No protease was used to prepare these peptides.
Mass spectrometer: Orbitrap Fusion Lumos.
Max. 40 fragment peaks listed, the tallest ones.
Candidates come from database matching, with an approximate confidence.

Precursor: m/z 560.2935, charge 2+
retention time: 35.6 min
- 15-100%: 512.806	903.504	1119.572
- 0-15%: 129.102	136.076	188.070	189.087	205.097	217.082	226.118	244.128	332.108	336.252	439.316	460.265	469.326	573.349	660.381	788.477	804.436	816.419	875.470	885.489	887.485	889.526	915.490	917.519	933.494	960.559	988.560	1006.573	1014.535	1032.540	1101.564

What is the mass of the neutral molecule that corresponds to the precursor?
1118.572 Da, from (m/z − 1.00728) × 2.

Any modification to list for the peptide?
No, none to report.

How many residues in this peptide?
Residue count: 9.

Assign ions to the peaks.
y(1) +W (205.097), y(3) +RV (460.265), y(4) +I (573.349), y(5) +S (660.381), y(6) +K (788.477), y(7) +D (903.504), y(8) +E (1032.540), b(2) +SE (217.082), b(3) +D (332.108), b(7) (816.419), b(8) +V (915.490), y(7)-H2O (885.489), y(8)-H2O (1014.535), a(2) (189.087), p (1119.572)

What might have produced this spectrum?
SEDKSIRVW
Assignment confidence: 99%

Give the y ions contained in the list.
y1, y3, y4, y5, y6, y7 and y8.

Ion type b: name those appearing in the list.
b2, b3, b7 and b8.

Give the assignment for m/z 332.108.
It is b(3) at m/z 332.108: the first 3 residues (SED), charge 1+.

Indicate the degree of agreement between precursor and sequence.
The calculated m/z equals 560.2933; accordingly, the error equals +0.4 ppm.